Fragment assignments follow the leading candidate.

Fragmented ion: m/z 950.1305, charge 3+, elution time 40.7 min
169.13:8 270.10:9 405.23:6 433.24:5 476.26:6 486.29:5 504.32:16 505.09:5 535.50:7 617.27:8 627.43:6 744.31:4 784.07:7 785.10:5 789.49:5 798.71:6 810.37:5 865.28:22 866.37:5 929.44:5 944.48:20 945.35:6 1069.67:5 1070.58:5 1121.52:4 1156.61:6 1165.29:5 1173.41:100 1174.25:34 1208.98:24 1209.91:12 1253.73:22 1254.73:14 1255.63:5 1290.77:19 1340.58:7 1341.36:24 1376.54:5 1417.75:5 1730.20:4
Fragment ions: y10+ 1069.67, y10++ 535.50, y11+ +S 1156.61, y12+ +P 1253.73, y12++ 627.43, y16++ 865.28, y21++ 1173.41, y22++ +A 1208.98, y24++ +TY 1340.58, y25++ +A 1376.54, b2+ +PA 169.13, b3+ +T 270.10, b4+ +Y 433.24, b5+ +A 504.32, b14++ 798.71, b5-H2O+ 486.29, b14-H2O++ 789.49, a4+ 405.23, a5+ 476.26, prec-H2O+++ 944.48, y12+ 13C 1254.73
Likeliest peptide: PATYAPEFQDPSKYPSPLDTSQPVGR
Assignment confidence: 90%
Competing matches: none found
Formula: C128H190N32O42
Calculated monoisotopic mass: 2847.3715 Da
Error: -0.7 ppm
Explained intensity: 65%
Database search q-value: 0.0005
From protein: Endoglucanase F (celCCF, P37698)
Location: 137-162
Protein's organism: Ruminiclostridium cellulolyticum
Order not fixed by the main ion series: P6-D10, P11-Y14, P17-R26

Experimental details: Conditions of this sample: organism: Ruminiclostridium cellulolyticum + Desulfovibrio vulgaris + Methanospirillum hungatei + Methanosaeta concilii; strain: H10 + Hildenborough + JF-1 + GP6; material: cells (quad-culture cell pellet); medium: modified VM medium with 10 g/L cellulose. Digestion enzyme: trypsin. MS2 spectra: HCD, acquired on LTQ Orbitrap Elite. Fragments were measured at unit resolution, so match them within 0.5 m/z.